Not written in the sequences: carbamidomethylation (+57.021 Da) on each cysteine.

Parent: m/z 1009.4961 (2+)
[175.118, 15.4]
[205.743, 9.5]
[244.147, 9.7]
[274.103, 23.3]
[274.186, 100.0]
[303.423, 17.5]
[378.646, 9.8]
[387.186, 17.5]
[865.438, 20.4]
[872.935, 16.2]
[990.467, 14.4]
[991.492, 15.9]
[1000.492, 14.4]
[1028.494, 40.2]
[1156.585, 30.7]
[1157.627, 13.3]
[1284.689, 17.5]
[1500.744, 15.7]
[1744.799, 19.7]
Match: SADLMTDKKYTFEVDVR
Confidence: 0.99
Formula: C88H140N22O30S; Calculated mass: 2016.9826 Da; Matched intensity: 82%; Bonds covered: 9 of 16; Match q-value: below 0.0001; Protein: Large ribosomal subunit protein uL23 (rplW, A0ABM5M3R8); Protein positions: 17-33; Taxon: Bacillus atrophaeus; Order taken from the database: S1-D3, T6-D7, T11-D15
Fragment assignments: y2+ 274.186, y8+ 1028.494, y9+ 1156.585, b3+ 274.103, y7+ 865.438, b15+ 1744.799, y10+ 1284.689, b4+ 387.186, y14++ 872.935, y12+ 1500.744, y1+ 175.118, parent-H2O++ 1000.492, b9+ 990.467

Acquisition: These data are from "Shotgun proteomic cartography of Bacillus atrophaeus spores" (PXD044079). The biological source of the sample is Bacillus atrophaeus ATCC 9372. The sample was digested using trypsin. Instrument of acquisition: Q Exactive HF.